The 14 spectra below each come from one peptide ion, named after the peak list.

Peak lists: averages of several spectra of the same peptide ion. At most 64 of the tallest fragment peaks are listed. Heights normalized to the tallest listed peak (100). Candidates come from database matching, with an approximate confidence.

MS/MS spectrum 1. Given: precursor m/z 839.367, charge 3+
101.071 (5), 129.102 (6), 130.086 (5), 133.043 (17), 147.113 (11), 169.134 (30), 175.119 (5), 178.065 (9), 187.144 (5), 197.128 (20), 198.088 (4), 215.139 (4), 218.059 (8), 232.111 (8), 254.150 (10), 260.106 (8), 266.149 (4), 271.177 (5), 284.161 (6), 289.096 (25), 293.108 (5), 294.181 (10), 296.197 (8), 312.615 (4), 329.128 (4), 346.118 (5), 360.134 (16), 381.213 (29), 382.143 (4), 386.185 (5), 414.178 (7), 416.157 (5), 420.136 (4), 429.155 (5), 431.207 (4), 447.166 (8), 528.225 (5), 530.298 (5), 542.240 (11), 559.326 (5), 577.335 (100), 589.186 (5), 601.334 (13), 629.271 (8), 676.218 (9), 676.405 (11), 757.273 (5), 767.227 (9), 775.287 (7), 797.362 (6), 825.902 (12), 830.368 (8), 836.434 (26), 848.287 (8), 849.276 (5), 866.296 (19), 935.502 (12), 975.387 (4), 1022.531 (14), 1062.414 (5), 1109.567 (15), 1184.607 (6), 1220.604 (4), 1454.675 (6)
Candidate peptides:
1) C[+57.0215]QASC[+57.0215]C[+57.0215]VPVGC[+57.0215]QSSVC[+57.0215]VPVSFK (confidence 0.99)
Labelled peaks: 577.34 is y5; 169.13 is internal VP-CO; 381.21 is y3; 836.43 is y7; 289.10 is b2; 197.13 is internal VP; 866.30 is b7; 133.04 is a1; 360.13 is b3; 1109.57 is y10; 1022.53 is y9; 825.90 is y15 2+; 935.50 is y8; 542.24 is internal PVGC[+57.0215]Q; 676.41 is y6; 147.11 is y1; 294.18 is y2; 254.15 is internal PVG; 767.23 is b6; 848.29 is b7-H2O; 447.17 is b4; 260.11 is internal C[+57.0215]V; 629.27 is internal PVGC[+57.0215]QS; 218.06 is internal GC[+57.0215]; 232.11 is internal C[+57.0215]V-CO; 296.20 is internal VPV; 414.18 is internal PVGC[+57.0215]; 1454.68 is y13; 129.10 is y1-H2O; 284.16 is internal PVS; 130.09 is y1-NH3; 589.19 is b5-H2O; 429.16 is b4-H2O; 101.07 is imm(Q); 346.12 is internal GC[+57.0215]Q; 559.33 is y5-H2O; 849.28 is b7-NH3; 1062.41 is b9; 420.14 is internal C[+57.0215]C[+57.0215]V; 266.15 is internal PVS-H2O; 1220.60 is y11-NH3

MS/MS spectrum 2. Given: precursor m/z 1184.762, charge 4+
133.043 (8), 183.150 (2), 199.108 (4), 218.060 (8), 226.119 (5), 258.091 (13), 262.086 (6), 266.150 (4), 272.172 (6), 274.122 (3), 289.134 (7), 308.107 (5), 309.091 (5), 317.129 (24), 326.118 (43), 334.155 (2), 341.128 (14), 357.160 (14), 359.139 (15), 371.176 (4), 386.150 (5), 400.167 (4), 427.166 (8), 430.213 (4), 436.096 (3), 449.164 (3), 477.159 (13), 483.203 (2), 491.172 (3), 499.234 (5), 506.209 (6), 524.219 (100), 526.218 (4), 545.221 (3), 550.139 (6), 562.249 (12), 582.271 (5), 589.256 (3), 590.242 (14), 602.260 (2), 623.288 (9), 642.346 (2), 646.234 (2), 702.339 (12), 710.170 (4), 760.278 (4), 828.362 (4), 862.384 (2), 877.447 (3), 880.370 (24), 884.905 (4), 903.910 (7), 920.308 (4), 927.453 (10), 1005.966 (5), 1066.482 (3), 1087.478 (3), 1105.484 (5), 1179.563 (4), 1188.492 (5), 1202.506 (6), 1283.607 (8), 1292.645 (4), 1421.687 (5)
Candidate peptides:
1) C[+57.0215]GVC[+57.0215]LPSTC[+57.0215]PHTVWLLEPIC[+57.0215]C[+57.0215]DNC[+57.0215]PPPC[+57.0215]HIPQPC[+57.0215]VPTC[+57.0215]F (confidence 0.90)
Labelled peaks: 524.22 is y4; 326.12 is y2; 317.13 is b3; 880.37 is y7; 359.14 is internal TC[+57.0215]P; 590.24 is b5; 341.13 is internal TC[+57.0215]P-H2O; 357.16 is internal PC[+57.0215]V; 258.09 is internal C[+57.0215]P; 477.16 is b4; 562.25 is a5; 702.34 is internal PPPC[+57.0215]HI; 623.29 is y5; 427.17 is y3; 133.04 is a1; 218.06 is b2; 289.13 is a3; 903.91 is y15 2+; 262.09 is internal TC[+57.0215]; 506.21 is y4-H2O; 550.14 is internal C[+57.0215]C[+57.0215]DN; 582.27 is internal PQPC[+57.0215]V; 1005.97 is b17 2+; 1105.48 is y9; 226.12 is internal PQ; 386.15 is internal QPC[+57.0215]; 308.11 is y2-H2O; 828.36 is b14 2+; 760.28 is internal PIC[+57.0215]C[+57.0215]DN; 371.18 is internal C[+57.0215]LP; 199.11 is internal PT; 430.21 is internal GVC[+57.0215]L; 884.91 is b15 2+; 274.12 is internal C[+57.0215]L; 436.10 is internal C[+57.0215]C[+57.0215]D; 449.16 is a4; 589.26 is internal PPPC[+57.0215]H; 1087.48 is y9-H2O; 646.23 is internal PIC[+57.0215]C[+57.0215]D; 483.20 is internal PQPC[+57.0215]

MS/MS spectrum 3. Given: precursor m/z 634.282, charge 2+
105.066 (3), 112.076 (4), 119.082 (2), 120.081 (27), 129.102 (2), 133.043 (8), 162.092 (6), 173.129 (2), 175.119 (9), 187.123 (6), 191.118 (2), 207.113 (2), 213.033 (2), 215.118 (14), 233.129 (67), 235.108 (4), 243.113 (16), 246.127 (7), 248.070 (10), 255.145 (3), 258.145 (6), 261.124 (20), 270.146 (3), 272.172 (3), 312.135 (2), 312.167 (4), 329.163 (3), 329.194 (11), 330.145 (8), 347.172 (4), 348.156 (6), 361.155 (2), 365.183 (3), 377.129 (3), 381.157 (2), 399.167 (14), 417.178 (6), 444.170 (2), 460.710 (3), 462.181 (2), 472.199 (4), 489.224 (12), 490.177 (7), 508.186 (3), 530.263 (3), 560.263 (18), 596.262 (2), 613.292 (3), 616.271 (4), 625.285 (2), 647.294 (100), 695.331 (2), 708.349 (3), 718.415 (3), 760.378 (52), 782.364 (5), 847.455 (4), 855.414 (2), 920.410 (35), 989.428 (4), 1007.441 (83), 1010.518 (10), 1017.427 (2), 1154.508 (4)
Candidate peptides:
1) [+42.0106]-AFSC[+57.0215]ISAC[+57.0215]GPR (confidence 0.99)
Labelled peaks: 647.29 is y6; 1007.44 is y9; 233.13 is a2; 760.38 is y7; 920.41 is y8; 120.08 is imm(F); 261.12 is b2; 560.26 is y5; 243.11 is b2-H2O; 489.22 is y4; 329.19 is y3; 248.07 is internal SC[+57.0215]; 175.12 is y1; 330.15 is b3-H2O; 133.04 is imm(C(cam)); 490.18 is b4-H2O; 348.16 is b3; 312.17 is y3-NH3; 472.20 is y4-NH3; 235.11 is internal FS; 989.43 is y9-H2O; 1154.51 is y10; 255.15 is y2-NH3; 508.19 is b4; 272.17 is y2; 460.71 is y8 2+; 361.16 is internal SC[+57.0215]I; 207.11 is internal FS-CO

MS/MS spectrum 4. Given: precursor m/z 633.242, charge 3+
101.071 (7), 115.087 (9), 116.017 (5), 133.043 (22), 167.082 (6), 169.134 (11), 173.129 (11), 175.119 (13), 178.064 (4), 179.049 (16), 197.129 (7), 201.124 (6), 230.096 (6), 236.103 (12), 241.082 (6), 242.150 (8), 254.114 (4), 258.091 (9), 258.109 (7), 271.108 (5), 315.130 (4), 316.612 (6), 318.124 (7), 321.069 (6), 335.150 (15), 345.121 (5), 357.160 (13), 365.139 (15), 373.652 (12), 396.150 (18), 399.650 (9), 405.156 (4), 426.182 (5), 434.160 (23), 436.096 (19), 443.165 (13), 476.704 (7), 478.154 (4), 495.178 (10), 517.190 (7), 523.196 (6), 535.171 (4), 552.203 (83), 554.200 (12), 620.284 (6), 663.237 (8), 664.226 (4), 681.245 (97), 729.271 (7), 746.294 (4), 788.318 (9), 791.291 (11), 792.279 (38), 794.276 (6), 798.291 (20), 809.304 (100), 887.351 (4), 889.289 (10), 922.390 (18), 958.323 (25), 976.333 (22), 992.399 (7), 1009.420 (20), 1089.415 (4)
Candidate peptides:
1) PVC[+57.0215]C[+57.0215]DPC[+57.0215]SLQEGC[+57.0215]C[+57.0215]R (confidence 0.99)
Labelled peaks: 809.30 is y6; 681.25 is y5; 552.20 is y4; 792.28 is y6-NH3; 958.32 is b8-H2O; 976.33 is b8; 133.04 is imm(C(cam)); 1009.42 is y8; 436.10 is internal C[+57.0215]C[+57.0215]D; 396.15 is y6-H2O 2+; 922.39 is y7; 335.15 is y2; 357.16 is b3; 175.12 is y1; 173.13 is internal SL-CO; 169.13 is a2; 791.29 is y6-H2O; 495.18 is y3; 258.09 is internal PC[+57.0215]; 663.24 is y5-H2O; 242.15 is internal LQ; 101.07 is imm(Q); 258.11 is internal QE; 197.13 is b2; 729.27 is b6; 318.12 is y2-NH3; 992.40 is y8-NH3; 517.19 is b4; 201.12 is internal SL; 230.10 is internal PC[+57.0215]-CO; 321.07 is internal C[+57.0215]C[+57.0215]; 345.12 is internal PC[+57.0215]S; 535.17 is y4-NH3; 478.15 is y3-NH3; 1089.42 is b9; 315.13 is internal QEG; 405.16 is y6 2+

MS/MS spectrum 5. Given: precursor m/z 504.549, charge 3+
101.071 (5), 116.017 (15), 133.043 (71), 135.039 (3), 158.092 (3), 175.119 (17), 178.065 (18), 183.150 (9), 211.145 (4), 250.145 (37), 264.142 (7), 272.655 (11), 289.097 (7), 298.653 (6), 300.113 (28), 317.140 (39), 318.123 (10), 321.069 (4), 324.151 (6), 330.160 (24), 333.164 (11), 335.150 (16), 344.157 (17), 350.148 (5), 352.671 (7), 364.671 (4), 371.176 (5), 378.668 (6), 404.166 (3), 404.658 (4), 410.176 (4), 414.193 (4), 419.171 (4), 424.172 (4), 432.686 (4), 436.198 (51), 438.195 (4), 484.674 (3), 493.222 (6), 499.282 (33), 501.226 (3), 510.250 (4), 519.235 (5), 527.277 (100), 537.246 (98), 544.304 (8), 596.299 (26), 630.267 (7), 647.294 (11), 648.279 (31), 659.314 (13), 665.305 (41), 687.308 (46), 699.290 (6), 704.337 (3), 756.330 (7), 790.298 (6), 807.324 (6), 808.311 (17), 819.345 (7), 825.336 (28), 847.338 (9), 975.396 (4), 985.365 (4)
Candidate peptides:
1) C[+57.0215]RPLC[+57.0215]C[+57.0215]QTTC[+57.0215]R (confidence 0.99)
Labelled peaks: 527.28 is b4; 537.25 is y4; 133.04 is a1; 436.20 is y3; 687.31 is b5; 665.31 is y5; 317.14 is b2; 499.28 is a4; 648.28 is y5-NH3; 825.34 is y6; 300.11 is b2-NH3; 344.16 is b5 2+; 175.12 is y1; 808.31 is y6-NH3; 335.15 is y2; 659.31 is a5; 647.29 is y5-H2O; 318.12 is y2-NH3; 183.15 is internal PL-CO; 847.34 is b6; 756.33 is prec 2+; 819.35 is a6; 289.10 is internal C[+57.0215]Q; 264.14 is b4 2+; 807.32 is y6-H2O; 324.15 is y5-H2O 2+; 519.24 is y4-H2O; 371.18 is internal PLC[+57.0215]; 101.07 is imm(Q); 985.37 is y7; 211.15 is internal PL; 419.17 is y3-NH3; 975.40 is b7; 414.19 is b3; 404.66 is y6-NH3 2+; 321.07 is internal C[+57.0215]C[+57.0215]; 510.25 is b4-NH3; 424.17 is b6 2+; 404.17 is y6-H2O 2+; 484.67 is y7-NH3 2+; 158.09 is y1-NH3

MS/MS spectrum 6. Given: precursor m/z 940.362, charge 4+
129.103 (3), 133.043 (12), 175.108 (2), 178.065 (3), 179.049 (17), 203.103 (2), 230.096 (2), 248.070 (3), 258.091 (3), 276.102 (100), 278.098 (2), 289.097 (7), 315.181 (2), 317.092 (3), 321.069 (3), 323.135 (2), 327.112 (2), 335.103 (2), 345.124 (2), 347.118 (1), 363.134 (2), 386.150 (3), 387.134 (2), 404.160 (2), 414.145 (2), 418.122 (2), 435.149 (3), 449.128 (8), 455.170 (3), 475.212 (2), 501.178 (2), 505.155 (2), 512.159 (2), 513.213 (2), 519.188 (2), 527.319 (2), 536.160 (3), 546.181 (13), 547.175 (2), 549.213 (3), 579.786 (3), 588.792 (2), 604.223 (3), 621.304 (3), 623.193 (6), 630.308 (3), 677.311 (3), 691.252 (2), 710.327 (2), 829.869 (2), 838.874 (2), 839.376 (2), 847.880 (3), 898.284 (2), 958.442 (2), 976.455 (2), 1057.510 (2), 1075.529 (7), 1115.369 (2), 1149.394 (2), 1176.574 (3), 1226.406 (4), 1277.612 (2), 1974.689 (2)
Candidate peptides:
1) TTC[+57.0215]WKPTTVTTC[+57.0215]SSTPC[+57.0215]C[+57.0215]QPSC[+57.0215]C[+57.0215]VSSC[+57.0215]C[+57.0215]QPC[+57.0215] (confidence 0.90)
Labelled peaks: 276.10 is y2; 179.05 is y1; 546.18 is y4-H2O; 133.04 is imm(C(cam)); 449.13 is internal C[+57.0215]C[+57.0215]Q; 1075.53 is b9; 289.10 is internal C[+57.0215]Q; 258.09 is y2-H2O; 1176.57 is b10; 549.21 is b4; 579.79 is b10-H2O 2+; 604.22 is internal PSC[+57.0215]C[+57.0215]V; 317.09 is internal C[+57.0215]SS-H2O; 386.15 is y3-H2O; 630.31 is b11-H2O 2+; 248.07 is internal C[+57.0215]S; 847.88 is b15-H2O 2+; 321.07 is internal C[+57.0215]C[+57.0215]; 677.31 is b5; 536.16 is internal SC[+57.0215]C[+57.0215]Q; 345.12 is b3-H2O; 315.18 is internal WK; 363.13 is b3; 418.12 is internal PC[+57.0215]C[+57.0215]; 976.46 is b8; 404.16 is y3; 710.33 is b12-H2O 2+; 547.18 is y4-H2O iso1; 958.44 is b8-H2O; 898.28 is y7; 387.13 is y3-NH3; 175.11 is a2; 691.25 is internal PSC[+57.0215]C[+57.0215]VS; 1277.61 is b11; 335.10 is internal C[+57.0215]SS; 475.21 is internal C[+57.0215]WK; 203.10 is b2; 1057.51 is b9-H2O; 505.16 is internal PSC[+57.0215]C[+57.0215]; 588.79 is b10 2+; 347.12 is internal C[+57.0215]W

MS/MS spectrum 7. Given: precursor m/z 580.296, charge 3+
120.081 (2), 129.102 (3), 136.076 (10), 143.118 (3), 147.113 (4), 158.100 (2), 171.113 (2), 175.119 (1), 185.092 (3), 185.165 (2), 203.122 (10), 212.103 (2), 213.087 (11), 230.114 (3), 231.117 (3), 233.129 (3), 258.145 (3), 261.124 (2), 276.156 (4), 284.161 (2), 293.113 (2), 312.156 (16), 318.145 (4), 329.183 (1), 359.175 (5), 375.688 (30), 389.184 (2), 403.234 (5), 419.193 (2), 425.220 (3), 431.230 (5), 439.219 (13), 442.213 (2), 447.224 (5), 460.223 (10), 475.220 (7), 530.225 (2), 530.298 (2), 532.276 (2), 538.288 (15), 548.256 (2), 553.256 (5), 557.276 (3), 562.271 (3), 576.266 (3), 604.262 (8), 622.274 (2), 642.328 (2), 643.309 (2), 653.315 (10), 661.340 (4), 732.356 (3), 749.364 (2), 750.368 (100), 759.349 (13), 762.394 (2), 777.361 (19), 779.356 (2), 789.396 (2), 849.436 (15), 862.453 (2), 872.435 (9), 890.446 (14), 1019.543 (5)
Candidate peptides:
1) MVQTPYGIVPDVYEK (confidence 0.99)
Labelled peaks: 750.37 is y6; 375.69 is y6 2+; 777.36 is b7; 312.16 is internal VPD; 538.29 is y4; 849.44 is y7; 890.45 is b8; 439.22 is y3; 759.35 is b7-H2O; 213.09 is internal PD; 460.22 is b4; 136.08 is imm(Y); 203.12 is a2; 653.32 is y5; 872.44 is b8-H2O; 604.26 is internal PDVYE; 475.22 is internal PDVY; 431.23 is internal PYGI; 1019.54 is y9; 359.18 is b3; 318.15 is internal PYG; 147.11 is y1; 276.16 is y2; 231.12 is b2; 230.11 is internal QT; 143.12 is internal GI-CO; 129.10 is y1-H2O; 185.09 is internal PD-CO; 233.13 is internal PY-CO; 557.28 is b5; 732.36 is y6-H2O; 258.15 is y2-H2O; 425.22 is y7 2+; 293.11 is internal YE; 530.30 is internal PYGIV; 862.45 is a8; 212.10 is internal QT-H2O; 419.19 is internal TPYG; 261.12 is internal PY; 442.21 is b4-H2O; 171.11 is internal GI; 749.36 is a7; 329.18 is internal VQT

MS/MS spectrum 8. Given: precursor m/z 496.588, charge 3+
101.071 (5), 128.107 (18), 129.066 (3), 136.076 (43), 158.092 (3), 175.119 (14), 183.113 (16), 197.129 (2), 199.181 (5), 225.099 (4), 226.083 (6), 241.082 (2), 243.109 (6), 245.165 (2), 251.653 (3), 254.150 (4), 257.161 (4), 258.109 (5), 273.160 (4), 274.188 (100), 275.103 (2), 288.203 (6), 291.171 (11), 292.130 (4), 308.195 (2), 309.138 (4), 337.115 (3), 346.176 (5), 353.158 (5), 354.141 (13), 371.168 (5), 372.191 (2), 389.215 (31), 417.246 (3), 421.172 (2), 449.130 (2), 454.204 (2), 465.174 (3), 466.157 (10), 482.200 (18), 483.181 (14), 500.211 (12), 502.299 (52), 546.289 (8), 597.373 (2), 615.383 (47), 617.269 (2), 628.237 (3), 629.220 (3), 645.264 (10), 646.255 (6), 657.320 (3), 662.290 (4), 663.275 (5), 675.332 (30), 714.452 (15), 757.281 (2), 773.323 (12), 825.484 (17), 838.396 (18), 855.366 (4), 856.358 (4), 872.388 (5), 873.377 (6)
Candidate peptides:
1) Q[-17.0265]NQEYQVLLDVR (confidence 0.99)
Labelled peaks: 274.19 is y2; 502.30 is y4; 615.38 is y5; 136.08 is imm(Y); 389.22 is y3; 825.48 is y7-NH3; 714.45 is y6; 175.12 is y1; 483.18 is b4; 354.14 is b3; 466.16 is b4-NH3; 873.38 is b7; 226.08 is b2; 243.11 is internal NQ; 101.07 is imm(Q); 258.11 is internal QE; 855.37 is b7-H2O; 257.16 is y2-NH3; 292.13 is internal YQ; 856.36 is b7-H2O iso1; 629.22 is b5-NH3; 337.12 is b3-NH3; 158.09 is y1-NH3; 251.65 is y4 2+; 628.24 is b5-H2O; 465.17 is b4-H2O; 757.28 is b6-NH3; 308.20 is y5 2+; 372.19 is y3-NH3; 421.17 is internal QEY; 597.37 is y5-H2O

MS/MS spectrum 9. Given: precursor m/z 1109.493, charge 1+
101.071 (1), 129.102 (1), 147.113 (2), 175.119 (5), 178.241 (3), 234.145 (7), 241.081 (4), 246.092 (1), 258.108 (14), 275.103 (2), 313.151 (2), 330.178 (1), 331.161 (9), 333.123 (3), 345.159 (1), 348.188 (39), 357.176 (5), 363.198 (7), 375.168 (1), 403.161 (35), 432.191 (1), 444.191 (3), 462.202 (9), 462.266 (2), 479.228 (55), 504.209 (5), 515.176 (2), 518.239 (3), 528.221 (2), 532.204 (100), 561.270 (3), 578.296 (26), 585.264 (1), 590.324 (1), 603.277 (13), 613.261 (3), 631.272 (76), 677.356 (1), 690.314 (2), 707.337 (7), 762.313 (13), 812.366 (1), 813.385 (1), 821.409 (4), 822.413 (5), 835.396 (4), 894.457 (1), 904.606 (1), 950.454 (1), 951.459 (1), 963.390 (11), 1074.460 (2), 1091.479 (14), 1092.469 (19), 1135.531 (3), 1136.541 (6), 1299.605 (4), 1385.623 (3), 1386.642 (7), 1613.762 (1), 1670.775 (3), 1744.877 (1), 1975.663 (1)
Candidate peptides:
1) E[-18.0106]YQEVMNSK (confidence 0.99)
Labelled peaks: 532.20 is b4; 631.27 is b5; 479.23 is y4; 348.19 is y3; 403.16 is b3; 578.30 is y5; 1092.47 is prec-NH3; 1091.48 is prec-H2O; 258.11 is internal QE; 603.28 is a5; 762.31 is b6; 963.39 is b8; 462.20 is y4-NH3; 707.34 is y6; 234.15 is y2; 357.18 is internal QEV; 504.21 is a4; 835.40 is y7; 613.26 is b5-H2O; 333.12 is internal MNS; 561.27 is y5-NH3; 275.10 is b2; 147.11 is y1; 690.31 is y6-NH3; 515.18 is b4-NH3; 345.16 is internal VMN; 129.10 is y1-H2O; 330.18 is y3-H2O; 375.17 is a3; 432.19 is internal VMNS; 246.09 is internal MN; 101.07 is imm(Q)

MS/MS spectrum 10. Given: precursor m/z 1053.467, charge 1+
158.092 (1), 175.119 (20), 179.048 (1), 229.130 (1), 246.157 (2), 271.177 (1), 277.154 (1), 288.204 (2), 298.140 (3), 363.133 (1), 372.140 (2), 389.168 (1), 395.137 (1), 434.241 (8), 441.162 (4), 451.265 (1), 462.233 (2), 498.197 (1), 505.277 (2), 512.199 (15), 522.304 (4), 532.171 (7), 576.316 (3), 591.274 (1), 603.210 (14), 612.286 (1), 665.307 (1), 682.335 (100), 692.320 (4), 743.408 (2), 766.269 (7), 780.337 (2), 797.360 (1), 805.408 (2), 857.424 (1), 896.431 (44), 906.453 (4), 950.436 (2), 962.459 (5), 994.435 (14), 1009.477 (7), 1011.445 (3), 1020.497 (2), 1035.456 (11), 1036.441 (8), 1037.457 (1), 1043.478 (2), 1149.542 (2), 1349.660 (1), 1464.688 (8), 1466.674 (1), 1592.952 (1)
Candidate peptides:
1) [+42.0106]-DVDC[+57.0215]AYLR (confidence 0.99)
Labelled peaks: 682.34 is y5; 896.43 is y7; 175.12 is y1; 603.21 is b5; 1035.46 is prec-H2O; 1036.44 is prec-NH3; 766.27 is b6; 532.17 is b4; 522.30 is y4; 288.20 is y2; 372.14 is b3; 505.28 is y4-NH3; 780.34 is y6-NH3; 797.36 is y6; 277.15 is internal YL; 665.31 is y5-NH3; 395.14 is internal C[+57.0215]AY; 451.27 is y3; 1037.46 is prec-NH3 iso1

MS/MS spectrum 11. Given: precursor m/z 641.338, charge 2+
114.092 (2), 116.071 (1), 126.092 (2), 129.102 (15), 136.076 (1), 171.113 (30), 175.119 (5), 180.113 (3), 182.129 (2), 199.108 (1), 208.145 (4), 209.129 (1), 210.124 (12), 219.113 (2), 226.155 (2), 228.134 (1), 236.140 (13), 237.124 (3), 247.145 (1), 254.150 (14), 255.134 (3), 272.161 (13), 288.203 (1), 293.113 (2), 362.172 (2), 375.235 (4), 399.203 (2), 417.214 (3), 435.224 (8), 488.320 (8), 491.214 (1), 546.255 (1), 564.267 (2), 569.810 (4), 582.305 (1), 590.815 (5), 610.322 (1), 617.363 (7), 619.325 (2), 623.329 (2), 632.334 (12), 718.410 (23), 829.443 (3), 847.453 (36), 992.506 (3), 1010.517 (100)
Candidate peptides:
1) [+42.0106]-TKYETELSLR (confidence 0.99)
Labelled peaks: 1010.52 is y8; 847.45 is y7; 718.41 is y6; 254.15 is b2-H2O; 272.16 is b2; 632.33 is prec-H2O 2+; 435.22 is b3; 488.32 is y4; 617.36 is y5; 175.12 is y1; 569.81 is y9 2+; 375.24 is y3; 417.21 is b3-H2O; 255.13 is b2-NH3; 829.44 is y7-H2O; 992.51 is y8-H2O; 564.27 is b4; 293.11 is internal YE; 136.08 is imm(Y); 288.20 is y2; 116.07 is a1; 546.26 is b4-H2O

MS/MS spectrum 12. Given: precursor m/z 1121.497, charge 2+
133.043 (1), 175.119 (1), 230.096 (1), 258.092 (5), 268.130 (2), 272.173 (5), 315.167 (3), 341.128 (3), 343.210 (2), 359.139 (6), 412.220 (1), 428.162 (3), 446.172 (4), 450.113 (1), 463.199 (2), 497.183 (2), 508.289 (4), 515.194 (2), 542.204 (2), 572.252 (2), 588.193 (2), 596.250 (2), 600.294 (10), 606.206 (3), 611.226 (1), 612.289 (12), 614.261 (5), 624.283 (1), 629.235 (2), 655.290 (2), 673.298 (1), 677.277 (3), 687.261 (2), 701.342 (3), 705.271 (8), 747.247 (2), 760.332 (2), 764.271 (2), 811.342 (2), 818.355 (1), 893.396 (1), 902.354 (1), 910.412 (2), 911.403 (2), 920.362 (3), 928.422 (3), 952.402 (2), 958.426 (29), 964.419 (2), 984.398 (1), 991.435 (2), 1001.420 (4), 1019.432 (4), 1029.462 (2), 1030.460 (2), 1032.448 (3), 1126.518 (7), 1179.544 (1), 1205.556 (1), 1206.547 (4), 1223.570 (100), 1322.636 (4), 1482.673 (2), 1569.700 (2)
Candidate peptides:
1) LSNPC[+57.0215]TSC[+57.0215]VPPAPC[+57.0215]TPC[+57.0215]APR (confidence 0.99)
Labelled peaks: 1223.57 is y11; 958.43 is y8; 612.29 is y11 2+; 600.29 is y5; 705.27 is internal PC[+57.0215]TSC[+57.0215]V; 1126.52 is y10; 359.14 is internal PC[+57.0215]T; 258.09 is internal PC[+57.0215]; 272.17 is y2; 1019.43 is b9; 446.17 is internal PC[+57.0215]TS; 1322.64 is y12; 1206.55 is y11-NH3; 1001.42 is b9-H2O; 341.13 is internal PC[+57.0215]T-H2O; 920.36 is b8; 606.21 is internal PC[+57.0215]TSC[+57.0215]; 315.17 is b3; 701.34 is y6; 1482.67 is y13; 964.42 is y17 2+; 1030.46 is y9 iso1; 655.29 is b6-H2O; 1029.46 is y9; 343.21 is y3; 760.33 is b7; 687.26 is internal PC[+57.0215]TPC[+57.0215]A; 991.44 is a9; 1569.70 is y14; 572.25 is b5; 624.28 is internal PPAPC[+57.0215]T; 673.30 is b6; 230.10 is internal PC[+57.0215]-CO; 1205.56 is y11-H2O; 412.22 is b4; 175.12 is y1; 902.35 is b8-H2O; 133.04 is imm(C(cam))

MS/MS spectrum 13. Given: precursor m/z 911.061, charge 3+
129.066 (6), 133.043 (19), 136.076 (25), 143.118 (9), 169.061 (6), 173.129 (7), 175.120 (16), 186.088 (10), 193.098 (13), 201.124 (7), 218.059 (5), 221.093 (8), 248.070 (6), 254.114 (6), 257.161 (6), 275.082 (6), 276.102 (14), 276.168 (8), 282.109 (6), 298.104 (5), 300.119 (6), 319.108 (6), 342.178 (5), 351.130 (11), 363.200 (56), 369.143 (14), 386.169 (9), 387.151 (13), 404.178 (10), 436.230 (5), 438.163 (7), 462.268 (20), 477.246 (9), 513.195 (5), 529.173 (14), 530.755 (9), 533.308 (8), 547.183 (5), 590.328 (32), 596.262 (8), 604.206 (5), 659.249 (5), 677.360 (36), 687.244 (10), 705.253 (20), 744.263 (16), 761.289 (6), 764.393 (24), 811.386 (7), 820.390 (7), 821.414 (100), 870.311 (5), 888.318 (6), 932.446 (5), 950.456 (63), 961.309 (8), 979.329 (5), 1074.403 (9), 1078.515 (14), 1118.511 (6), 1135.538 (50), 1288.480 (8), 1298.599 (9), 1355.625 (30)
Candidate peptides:
1) Q[-17.0265]TSSC[+57.0215]GTGC[+57.0215]GIGGGIGYGQEGSSGAVSTR (confidence 0.99)
Labelled peaks: 821.41 is y9; 950.46 is y10; 363.20 is y3; 1135.54 is y12; 677.36 is y7; 590.33 is y6; 1355.63 is y14; 136.08 is imm(Y); 764.39 is y8; 462.27 is y4; 705.25 is b7; 133.04 is imm(C(cam)); 175.12 is y1; 744.26 is b8-H2O; 369.14 is b4-H2O; 529.17 is b5-H2O; 1078.52 is y11; 387.15 is b4; 193.10 is internal GY-CO; 186.09 is internal GQ; 687.24 is b7-H2O; 1298.60 is y13; 530.76 is y11-H2O 2+; 1074.40 is b11-H2O; 961.31 is b10-H2O; 276.17 is y2; 533.31 is y5; 221.09 is internal GY; 820.39 is y18 2+; 811.39 is y18-H2O 2+; 300.12 is b3; 129.07 is internal GA; 282.11 is b3-H2O; 1118.51 is y12-NH3; 275.08 is internal GC[+57.0215]G; 319.11 is internal C[+57.0215]GT; 248.07 is internal SC[+57.0215]; 979.33 is b10; 932.45 is y10-H2O; 547.18 is b5; 218.06 is internal C[+57.0215]G; 604.21 is b6

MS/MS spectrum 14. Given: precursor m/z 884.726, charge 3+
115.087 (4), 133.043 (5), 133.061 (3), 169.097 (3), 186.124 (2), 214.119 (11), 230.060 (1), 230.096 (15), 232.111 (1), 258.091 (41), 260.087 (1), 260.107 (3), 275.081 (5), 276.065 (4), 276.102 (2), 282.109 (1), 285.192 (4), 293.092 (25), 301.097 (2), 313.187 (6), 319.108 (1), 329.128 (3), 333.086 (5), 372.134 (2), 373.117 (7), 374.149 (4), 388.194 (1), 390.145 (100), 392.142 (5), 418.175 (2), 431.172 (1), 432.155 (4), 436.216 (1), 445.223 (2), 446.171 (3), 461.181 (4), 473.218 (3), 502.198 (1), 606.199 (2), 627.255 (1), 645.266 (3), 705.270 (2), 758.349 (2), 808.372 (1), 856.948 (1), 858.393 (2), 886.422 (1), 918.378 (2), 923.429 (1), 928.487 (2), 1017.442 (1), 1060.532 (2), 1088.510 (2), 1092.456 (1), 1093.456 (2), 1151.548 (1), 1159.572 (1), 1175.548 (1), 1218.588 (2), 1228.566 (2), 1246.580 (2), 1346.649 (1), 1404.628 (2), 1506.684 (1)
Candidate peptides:
1) GGVVC[+57.0215]GDLC[+57.0215]VSGSRPVTGSVC[+57.0215]SAPC[+57.0215]N (confidence 0.99)
Labelled peaks: 390.15 is y3; 258.09 is internal PC[+57.0215]; 293.09 is y2; 230.10 is internal PC[+57.0215]-CO; 214.12 is b3; 373.12 is y3-NH3; 313.19 is b4; 333.09 is internal C[+57.0215]GD; 133.04 is imm(C(cam)); 275.08 is y2-H2O; 461.18 is y4; 432.16 is internal VC[+57.0215]GD; 276.07 is y2-NH3; 285.19 is a4; 133.06 is y1; 473.22 is b5; 260.11 is internal VC[+57.0215]; 645.27 is b7; 446.17 is internal C[+57.0215]GDL; 169.10 is internal AP; 329.13 is internal APC[+57.0215]; 758.35 is b8; 301.10 is internal C[+57.0215]SA-H2O; 418.18 is internal VC[+57.0215]SA; 372.13 is y3-H2O; 186.12 is a3; 1404.63 is b14; 918.38 is b9; 445.22 is a5; 923.43 is b19 2+; 1017.44 is b10; 627.26 is b7-H2O; 388.19 is internal SGSR; 319.11 is internal C[+57.0215]SA; 232.11 is internal VC[+57.0215]-CO

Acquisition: Organism of origin: Homo sapiens. Fragmentation by HCD.